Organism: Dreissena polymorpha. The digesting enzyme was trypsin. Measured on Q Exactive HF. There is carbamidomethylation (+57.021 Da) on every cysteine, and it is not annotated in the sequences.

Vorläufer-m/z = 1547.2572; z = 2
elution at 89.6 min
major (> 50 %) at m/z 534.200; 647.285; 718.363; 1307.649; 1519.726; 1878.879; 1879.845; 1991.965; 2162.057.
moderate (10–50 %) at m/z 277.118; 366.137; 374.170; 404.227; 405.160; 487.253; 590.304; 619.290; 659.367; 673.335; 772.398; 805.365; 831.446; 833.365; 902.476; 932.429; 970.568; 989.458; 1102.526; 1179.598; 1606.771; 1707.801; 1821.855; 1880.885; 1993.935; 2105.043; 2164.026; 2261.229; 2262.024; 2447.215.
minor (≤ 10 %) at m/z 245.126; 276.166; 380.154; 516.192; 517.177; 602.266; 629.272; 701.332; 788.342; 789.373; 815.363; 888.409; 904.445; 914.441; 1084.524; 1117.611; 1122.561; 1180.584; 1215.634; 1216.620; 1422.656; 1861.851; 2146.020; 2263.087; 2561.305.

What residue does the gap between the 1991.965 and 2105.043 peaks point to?
Subtraction gives 113.078, which matches the residue mass of leucine or isoleucine (L/I) (113.084).

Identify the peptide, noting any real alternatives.
  CPFEIWVGILGNTSPDQGGYALGAWQTR [90%]

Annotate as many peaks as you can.
1878.879 (y18), 2162.057 (y21), 534.200 (b4), 1307.649 (y12), 647.285 (b5), 1519.726 (y14), 1991.965 (y19), 718.363 (y6), 405.160 (b3), 1606.771 (y15), 374.170 (internal PFE), 932.429 (b7), 487.253 (internal PFEI), 833.365 (b6), 590.304 (y4), 619.290 (a5), 2447.215 (y23), 805.365 (a6), 1821.855 (y17), 1707.801 (y16), 1179.598 (y11), 989.458 (b8), 831.446 (y7), 902.476 (y8), 1102.526 (b9), 772.398 (internal PFEIWV), 673.335 (internal PFEIW), 277.118 (internal FE), 2105.043 (y20), 404.227 (y3), 1122.561 (y10), 629.272 (b5-H2O), 1861.851 (y18-NH3), 516.192 (b4-H2O), 2263.087 (b21), 245.126 (internal PF), 276.166 (y2), 701.332 (y6-NH3), 815.363 (b6-H2O), 1084.524 (b9-H2O), 1215.634 (b10), 1422.656 (y13), 914.441 (b7-H2O)

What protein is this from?
Thaumatin-like protein (DPMN_098697, A0A9D4LCL7), residues 24 to 51.

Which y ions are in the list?
y2, y3, y4, y6, y7, y8, y10, y11, y12, y13, y14, y15, y16, y17, y18, y19, y20, y21 and y23.

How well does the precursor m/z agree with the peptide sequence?
The mass error is +5.9 ppm, as the calculated m/z is 1547.2480.